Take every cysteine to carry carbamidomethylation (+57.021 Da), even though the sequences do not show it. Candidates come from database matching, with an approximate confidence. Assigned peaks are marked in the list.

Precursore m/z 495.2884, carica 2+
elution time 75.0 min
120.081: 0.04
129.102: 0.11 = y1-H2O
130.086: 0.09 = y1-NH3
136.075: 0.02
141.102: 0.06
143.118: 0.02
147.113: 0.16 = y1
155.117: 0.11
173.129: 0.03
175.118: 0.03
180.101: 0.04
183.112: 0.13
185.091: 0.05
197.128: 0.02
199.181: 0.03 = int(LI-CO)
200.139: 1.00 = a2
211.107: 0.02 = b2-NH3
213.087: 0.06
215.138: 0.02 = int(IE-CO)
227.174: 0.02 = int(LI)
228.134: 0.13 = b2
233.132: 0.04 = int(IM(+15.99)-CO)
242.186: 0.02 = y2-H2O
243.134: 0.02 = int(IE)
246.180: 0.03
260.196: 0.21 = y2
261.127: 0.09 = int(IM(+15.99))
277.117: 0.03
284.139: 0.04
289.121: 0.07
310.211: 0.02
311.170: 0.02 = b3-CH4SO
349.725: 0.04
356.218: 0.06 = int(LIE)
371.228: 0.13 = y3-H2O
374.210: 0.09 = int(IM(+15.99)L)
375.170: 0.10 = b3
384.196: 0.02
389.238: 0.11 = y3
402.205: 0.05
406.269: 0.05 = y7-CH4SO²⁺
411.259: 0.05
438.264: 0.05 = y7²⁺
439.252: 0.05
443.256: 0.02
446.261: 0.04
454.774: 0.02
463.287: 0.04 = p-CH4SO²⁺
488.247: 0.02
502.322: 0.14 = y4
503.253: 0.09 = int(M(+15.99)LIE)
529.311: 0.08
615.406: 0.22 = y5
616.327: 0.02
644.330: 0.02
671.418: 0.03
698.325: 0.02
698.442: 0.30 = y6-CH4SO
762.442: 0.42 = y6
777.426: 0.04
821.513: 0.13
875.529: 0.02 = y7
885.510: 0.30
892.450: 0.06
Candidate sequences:
1) NIM(+15.99)LIELK (secure, 99%)
Modified residues: oxidation on M3; Molecular formula: C44H80N10O13S; Calculated monoisotopic mass: 988.5627 Da; Share of listed intensity explained: 68%; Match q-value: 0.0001; Measured neutral mass: 988.562 Da

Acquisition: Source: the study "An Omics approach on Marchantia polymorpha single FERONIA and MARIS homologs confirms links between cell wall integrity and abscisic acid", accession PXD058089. Species: Marchantia polymorpha. Sample conditions: run type: fraction series; material: thallus with rhizoids; pooled conditions: Tak-1, Tak-2, Mpfer-1, Mpmri-1; extract: strong cation exchange fractionation; fraction: SCX fraction 7. Digestion protease: trypsin. Peptides were fragmented with HCD and the spectra were recorded on Q Exactive Plus.